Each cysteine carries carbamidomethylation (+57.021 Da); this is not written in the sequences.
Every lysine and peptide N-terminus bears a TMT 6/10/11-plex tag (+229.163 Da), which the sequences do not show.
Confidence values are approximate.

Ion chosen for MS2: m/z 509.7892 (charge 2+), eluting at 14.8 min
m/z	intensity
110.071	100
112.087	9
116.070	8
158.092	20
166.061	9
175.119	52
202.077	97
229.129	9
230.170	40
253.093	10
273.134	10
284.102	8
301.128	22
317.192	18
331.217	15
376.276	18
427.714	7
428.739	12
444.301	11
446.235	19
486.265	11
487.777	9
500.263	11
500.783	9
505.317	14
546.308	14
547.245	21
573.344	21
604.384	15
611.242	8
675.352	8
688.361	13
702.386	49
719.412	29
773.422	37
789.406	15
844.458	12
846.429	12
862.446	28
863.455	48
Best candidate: TLEEAAR - confident
Mods: only the fixed ones
Monoisotopic mass: 1017.5658 Da
Precursor mass error: -1.9 ppm
Bond coverage: 6 of 6
Precursor neutral mass: 1017.564 Da
Termini: one end was not made by the enzyme
Order not fixed by the main ion series: none
Fragment annotation: 175.119: y1+ | 317.192: y3+ | 446.235: y4+ | 688.361: y6+ | 331.217: b1+ | 444.301: b2+ | 573.344: b3+ | 702.386: b4+ | 773.422: b5+ | 844.458: b6+ | 158.092: y1-NH3+ | 229.129: y2-NH3+ | 500.783: parent-H2O++ | 112.087: immonium R-NH3 | 230.170: cleaved tag

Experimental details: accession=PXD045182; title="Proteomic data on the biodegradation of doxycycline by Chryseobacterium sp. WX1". The biological material was derived from Chryseobacterium sp. P567. Experimental condition: strain: WX1; material: cells; time: 24 h; medium: doxycycline degradation medium. Peptides were generated by digestion with trypsin. Acquisition: HCD on Orbitrap Exploris 480.